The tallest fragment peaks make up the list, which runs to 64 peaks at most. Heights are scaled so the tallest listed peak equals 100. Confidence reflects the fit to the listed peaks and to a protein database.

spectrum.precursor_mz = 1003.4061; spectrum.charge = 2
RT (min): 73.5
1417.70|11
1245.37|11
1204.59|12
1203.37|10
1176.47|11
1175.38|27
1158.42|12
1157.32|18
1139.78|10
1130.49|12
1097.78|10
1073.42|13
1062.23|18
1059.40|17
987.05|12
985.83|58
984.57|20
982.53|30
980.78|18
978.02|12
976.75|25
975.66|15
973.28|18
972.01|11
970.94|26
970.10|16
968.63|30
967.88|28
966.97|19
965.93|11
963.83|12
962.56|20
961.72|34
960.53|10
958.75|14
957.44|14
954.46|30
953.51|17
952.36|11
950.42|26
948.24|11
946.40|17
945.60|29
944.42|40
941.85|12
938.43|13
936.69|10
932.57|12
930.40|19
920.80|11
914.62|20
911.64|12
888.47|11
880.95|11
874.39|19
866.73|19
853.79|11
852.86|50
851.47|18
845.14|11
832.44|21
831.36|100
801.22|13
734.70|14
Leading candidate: DWN[Deamidated]GDGDDADLPLMDEAR
Certainty: 95%
Mods: deamidation on N3 | Calculated mass: 2004.8007 Da | Precursor mass error: -1.5 ppm | Share of listed intensity explained: 31% | Bonds covered: 7 of 17
Ions assigned: 831.36 = y7 | 832.44 = y7 13C | 852.86 = y16^2+ | 944.42 = y8 | 945.60 = y8 13C | 1059.40 = y9 | 1062.23 = b10 | 1130.49 = y10 | 1157.32 = b11-H2O | 1158.42 = b11-H2O 13C | 1175.38 = b11 | 1176.47 = b11 13C | 1245.37 = y11 | 1417.70 = y13

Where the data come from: Only two runs are present: one labelled as a control and one labelled 'PDSSalt', probably a salt treatment or a different sample type. Digestion: trypsin. Fragmentation method: CID. Expect fragment mass errors of up to 0.5 m/z.